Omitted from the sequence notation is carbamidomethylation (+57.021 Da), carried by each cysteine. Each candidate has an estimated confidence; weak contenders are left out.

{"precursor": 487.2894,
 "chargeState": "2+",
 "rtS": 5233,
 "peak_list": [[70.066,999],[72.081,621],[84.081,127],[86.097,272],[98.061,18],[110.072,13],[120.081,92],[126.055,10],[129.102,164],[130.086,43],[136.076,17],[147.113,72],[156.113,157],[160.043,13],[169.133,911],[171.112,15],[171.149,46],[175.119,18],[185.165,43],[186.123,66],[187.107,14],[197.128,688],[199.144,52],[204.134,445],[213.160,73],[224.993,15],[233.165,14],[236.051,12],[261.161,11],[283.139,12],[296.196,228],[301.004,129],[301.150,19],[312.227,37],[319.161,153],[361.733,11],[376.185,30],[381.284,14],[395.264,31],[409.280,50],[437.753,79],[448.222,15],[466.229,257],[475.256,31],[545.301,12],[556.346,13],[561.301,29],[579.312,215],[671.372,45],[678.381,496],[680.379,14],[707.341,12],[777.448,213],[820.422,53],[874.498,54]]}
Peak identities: immonium P = 70.066, immonium V = 72.081, immonium K-NH3 = 84.081, immonium L/I = 86.097, immonium F = 120.081, y1-H2O = 129.102, y1-NH3 = 130.086, y1 = 147.113, a2 = 169.133, int VV-CO = 171.149, int VL-CO = 185.165, y2-H2O = 186.123, y2-NH3 = 187.107, b2 = 197.128, int VV = 199.144, y2 = 204.134, int VL = 213.160, int LF-CO = 233.165, int LF = 261.161, b3 = 296.196, y3-H2O = 301.150, int VVL = 312.227, y3 = 319.161, int LFD = 376.185, b4 = 395.264, int PVVL = 409.280, y8(2+) = 437.753, y4-H2O = 448.222, y4 = 466.229, int VLFD = 475.256, int PVVLF = 556.346, y5-H2O = 561.301, y5 = 579.312, int PVVLFD = 671.372, y6 = 678.381, y7 = 777.448, y8 = 874.498
Proposed peptide: VPVVLFDGK
Posterior probability: 99%
Mods: none
Chemical formula: C47H76N10O12
Theoretical neutral mass: 972.5644 Da

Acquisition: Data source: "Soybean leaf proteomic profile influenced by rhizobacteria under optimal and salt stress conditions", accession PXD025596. The analysed material came from Glycine max. Conditions of this sample: material: leaf; setting: growth chamber, vermiculite; time: 28 days after planting. Digestion protease: trypsin. Tandem mass spectra were obtained on Q Exactive HF.